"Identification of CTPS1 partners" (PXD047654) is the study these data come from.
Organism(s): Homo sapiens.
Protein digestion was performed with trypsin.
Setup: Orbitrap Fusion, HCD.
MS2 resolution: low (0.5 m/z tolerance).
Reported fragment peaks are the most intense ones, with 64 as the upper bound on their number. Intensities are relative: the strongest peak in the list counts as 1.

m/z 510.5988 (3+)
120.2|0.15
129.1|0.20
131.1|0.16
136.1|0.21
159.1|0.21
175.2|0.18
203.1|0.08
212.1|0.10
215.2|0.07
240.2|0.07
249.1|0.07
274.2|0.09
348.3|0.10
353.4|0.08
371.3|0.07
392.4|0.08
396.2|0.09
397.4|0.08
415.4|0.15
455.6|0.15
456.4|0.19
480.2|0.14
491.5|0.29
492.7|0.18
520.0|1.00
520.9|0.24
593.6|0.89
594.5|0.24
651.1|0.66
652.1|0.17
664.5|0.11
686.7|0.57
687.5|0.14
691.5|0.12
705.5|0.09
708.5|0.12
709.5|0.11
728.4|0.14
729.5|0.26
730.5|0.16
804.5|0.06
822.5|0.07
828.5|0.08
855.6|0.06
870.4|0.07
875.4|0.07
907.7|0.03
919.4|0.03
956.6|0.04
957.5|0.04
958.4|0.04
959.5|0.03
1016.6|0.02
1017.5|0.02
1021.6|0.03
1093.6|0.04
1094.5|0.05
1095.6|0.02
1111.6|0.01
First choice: ASADFGAAGSPRPLGR
Estimated confidence: 99%
Molecular formula: C65H104N22O21
Monoisotopic mass: 1528.7746 Da
Error: -0.0 ppm
Backbone bonds with an ion: 8 of 15
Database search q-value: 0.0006
Species: Homo sapiens
Measured neutral mass: 1528.775 Da
Order not fixed by the main ion series: A1-S2, G9-S10, P11-G15
Ion assignments: 175.2 y1; 348.3 y6^2; 491.5 y10^2; 520.0 y11^2; 396.2 y12^3; 651.1 y13^2; 686.7 y14^2; 159.1 b2; 691.5 b8; 215.2 y2-17; 822.5 y8-17; 1021.6 y11-17; 212.1 b3-18; 131.1 a2; 593.6 y12^2 or b13^2; 120.2 immonium F